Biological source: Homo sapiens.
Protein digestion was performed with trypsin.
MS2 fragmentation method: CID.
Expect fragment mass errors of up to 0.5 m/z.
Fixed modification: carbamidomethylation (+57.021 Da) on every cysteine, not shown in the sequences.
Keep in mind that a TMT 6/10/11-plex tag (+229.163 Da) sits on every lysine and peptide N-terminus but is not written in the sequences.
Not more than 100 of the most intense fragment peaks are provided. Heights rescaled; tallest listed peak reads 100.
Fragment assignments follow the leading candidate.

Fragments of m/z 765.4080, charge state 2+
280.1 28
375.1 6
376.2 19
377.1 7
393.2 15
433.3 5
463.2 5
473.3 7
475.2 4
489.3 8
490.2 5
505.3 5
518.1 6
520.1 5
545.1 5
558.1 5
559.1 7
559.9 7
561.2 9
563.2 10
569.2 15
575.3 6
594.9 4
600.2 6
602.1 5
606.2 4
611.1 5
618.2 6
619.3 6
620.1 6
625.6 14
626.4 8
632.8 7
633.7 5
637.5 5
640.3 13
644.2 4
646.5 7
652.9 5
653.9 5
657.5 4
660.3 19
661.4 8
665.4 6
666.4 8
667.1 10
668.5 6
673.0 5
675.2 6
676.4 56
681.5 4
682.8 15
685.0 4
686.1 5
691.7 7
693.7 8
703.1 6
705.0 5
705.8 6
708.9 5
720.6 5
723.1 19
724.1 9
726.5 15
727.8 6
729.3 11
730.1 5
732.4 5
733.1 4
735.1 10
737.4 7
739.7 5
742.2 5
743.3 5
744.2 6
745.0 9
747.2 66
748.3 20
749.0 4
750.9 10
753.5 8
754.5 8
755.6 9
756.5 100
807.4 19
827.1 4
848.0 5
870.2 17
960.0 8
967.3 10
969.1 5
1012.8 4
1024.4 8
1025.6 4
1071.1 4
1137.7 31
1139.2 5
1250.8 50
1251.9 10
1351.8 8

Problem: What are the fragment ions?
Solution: 280.1 y2, 393.2 y3, 563.2 y5, 723.1 y6, 870.2 y7, 561.2 b3, 660.3 b4, 807.4 b5, 967.3 b6, 1024.4 b7, 1137.7 b8, 1250.8 b9, 1351.8 b10, 375.1 y3-H2O, 756.5 precursor-H2O++, 661.4 b4 iso1, 724.1 y6 iso1, 1025.6 b7 iso1, 1251.9 b9 iso1

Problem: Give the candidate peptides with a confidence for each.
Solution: ALFVFCGLLTC - very strong

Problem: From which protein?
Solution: DnaJ homolog subfamily C member 5 (DNAJC5, Q9H3Z4), residues 108 to 118.